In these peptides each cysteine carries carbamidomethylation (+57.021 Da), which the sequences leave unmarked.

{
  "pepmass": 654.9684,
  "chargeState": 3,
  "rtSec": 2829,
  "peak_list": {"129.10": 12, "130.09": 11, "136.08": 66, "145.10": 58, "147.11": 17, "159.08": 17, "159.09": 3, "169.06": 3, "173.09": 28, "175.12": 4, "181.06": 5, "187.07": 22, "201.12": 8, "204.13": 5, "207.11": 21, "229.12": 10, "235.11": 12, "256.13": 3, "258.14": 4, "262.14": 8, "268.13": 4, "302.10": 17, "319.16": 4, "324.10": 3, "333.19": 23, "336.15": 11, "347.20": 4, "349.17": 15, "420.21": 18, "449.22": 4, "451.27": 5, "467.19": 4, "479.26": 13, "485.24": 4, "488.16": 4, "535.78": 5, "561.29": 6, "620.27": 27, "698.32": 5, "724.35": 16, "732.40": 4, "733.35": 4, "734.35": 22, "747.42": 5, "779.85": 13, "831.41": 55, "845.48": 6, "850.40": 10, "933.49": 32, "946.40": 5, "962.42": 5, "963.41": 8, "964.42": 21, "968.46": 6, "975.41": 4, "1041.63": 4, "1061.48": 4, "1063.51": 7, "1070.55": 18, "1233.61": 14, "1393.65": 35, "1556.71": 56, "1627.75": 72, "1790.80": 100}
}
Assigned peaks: y1-H2O 129.10, y1-NH3 130.09, immonium Y 136.08, a2 145.10, y1 147.11, internal AS 159.08, internal GE-H2O 169.06, b2 173.09, internal GE 187.07, internal AY-CO 207.11, internal AY 235.11, y5-H2O++ 258.14, y2 262.14, internal YC 324.10, b3 336.15, y3 349.17, y4 420.21, y10++ 535.78, y7 747.42, y9 933.49, y10 1070.55, y11 1233.61, y12 1393.65, y13 1556.71, y14 1627.75, y15 1790.80
Proposed sequence: TAYAYCYHGETLLASDK
Chance of being right: 99%
Modifications: only the fixed ones | Elemental formula: C87H127N21O29S | Calculated monoisotopic mass: 1961.8829 Da | Precursor mass error: +0.2 ppm | Share of listed intensity explained: 65% | Bonds covered: 12 of 16 | Source protein: BRO1 domain-containing protein BROX (BROX, Q5VW32) | Organism: Homo sapiens | Precursor neutral mass: 1961.883 Da | Residues whose order the peaks leave open: T1-A2, G9-E10, T11-L13

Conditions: The study's record names Homo sapiens and Mus musculus. The peptides result from digestion with trypsin. Tandem mass spectra were obtained on Q Exactive.